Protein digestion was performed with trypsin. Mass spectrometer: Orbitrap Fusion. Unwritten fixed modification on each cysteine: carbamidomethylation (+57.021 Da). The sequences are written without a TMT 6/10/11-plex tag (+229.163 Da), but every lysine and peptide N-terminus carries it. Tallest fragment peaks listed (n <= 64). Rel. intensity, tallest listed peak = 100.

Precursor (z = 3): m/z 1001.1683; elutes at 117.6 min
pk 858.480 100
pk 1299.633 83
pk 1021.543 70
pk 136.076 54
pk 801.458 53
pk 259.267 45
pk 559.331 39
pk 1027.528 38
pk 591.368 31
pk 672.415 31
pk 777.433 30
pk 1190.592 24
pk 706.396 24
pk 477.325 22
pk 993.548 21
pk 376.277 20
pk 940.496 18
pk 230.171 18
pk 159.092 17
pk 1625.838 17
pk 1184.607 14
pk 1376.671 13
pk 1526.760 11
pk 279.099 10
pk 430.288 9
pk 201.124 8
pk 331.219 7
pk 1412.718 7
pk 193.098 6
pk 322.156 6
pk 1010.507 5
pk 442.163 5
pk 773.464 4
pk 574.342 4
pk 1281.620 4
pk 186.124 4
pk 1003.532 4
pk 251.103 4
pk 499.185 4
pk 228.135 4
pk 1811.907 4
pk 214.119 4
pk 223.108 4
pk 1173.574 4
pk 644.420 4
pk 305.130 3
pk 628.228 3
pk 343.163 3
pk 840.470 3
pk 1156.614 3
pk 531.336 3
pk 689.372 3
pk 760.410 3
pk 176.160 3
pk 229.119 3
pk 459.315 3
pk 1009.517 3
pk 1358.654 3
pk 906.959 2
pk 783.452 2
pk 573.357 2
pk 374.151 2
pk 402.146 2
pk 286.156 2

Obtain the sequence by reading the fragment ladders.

Neutral mass 3000.483 Da (precursor m/z 1001.1683, 3+).

y ladder (C-terminus first), start = water + proton (19.018):
y1 376.277: +357.259 = K(+229.16)
y2 477.325: +101.048 = T
y3 591.368: +114.043 = N
y4 706.396: +115.028 = D
y5 777.433: +71.037 = A
y6 940.496: +163.063 = Y
y7 1027.528: +87.032 = S
y8 1190.592: +163.064 = Y
y9 1376.671: +186.079 = W
Difference between MH+ and the last y ion: 1624.82 = residues not identified by this step

b series, N-terminal end first, starting from the mass of a proton (1.007):
b1 331.219: +330.212 = T with the terminal +229.16
b2 430.288: +99.069 = V
b3 559.331: +129.043 = E
b4 672.415: +113.084 = L/I
b5 801.458: +129.043 = E
b6 858.480: +57.022 = G
b7 1021.543: +163.063 = Y
b8 1184.607: +163.064 = Y
b9 1299.633: +115.026 = D
b10 1412.718: +113.085 = L/I
b11 1526.760: +114.042 = N
b12 1625.838: +99.078 = V
b13 1811.907: +186.069 = W

Answer: the peptide is TVEIEGYYDINVWYSYADNTK, with calculated mass 3000.480 Da. The masses do not tell L from I, so that choice is not read from the ladders.

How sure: 99%
Peak identities:
b6: 858.48
b9: 1299.63
b7: 1021.54
immonium Y: 136.08
b5: 801.46
b3: 559.33
y7: 1027.53
y3: 591.37
b4: 672.42
y5: 777.43
y8: 1190.59
y4: 706.40
y2: 477.33
a7: 993.55
y1: 376.28
y6: 940.50
cleaved tag: 230.17
immonium W: 159.09
b12: 1625.84
b8: 1184.61
y9: 1376.67
b11: 1526.76
int. YD: 279.10
b2: 430.29
int. VE-CO: 201.12
b1: 331.22
b10: 1412.72
y7-NH3: 1010.51
int. YYD: 442.16
a5: 773.46
y3-NH3: 574.34
b9-H2O: 1281.62
int. NV-CO: 186.12
b7-H2O: 1003.53
int. YS: 251.10
int. GYYD: 499.19
int. IN: 228.14
b13: 1811.91
int. NV: 214.12
int. YS-CO: 223.11
y8-NH3: 1173.57
a4: 644.42
int. DIN: 343.16
b6-H2O: 840.47
a8: 1156.61
a3: 531.34
y4-NH3: 689.37
y5-NH3: 760.41
int. VE: 229.12
y2-H2O: 459.32
y7-H2O: 1009.52
y9-H2O: 1358.65
b5-H2O: 783.45
y3-H2O: 573.36
int. VW: 286.16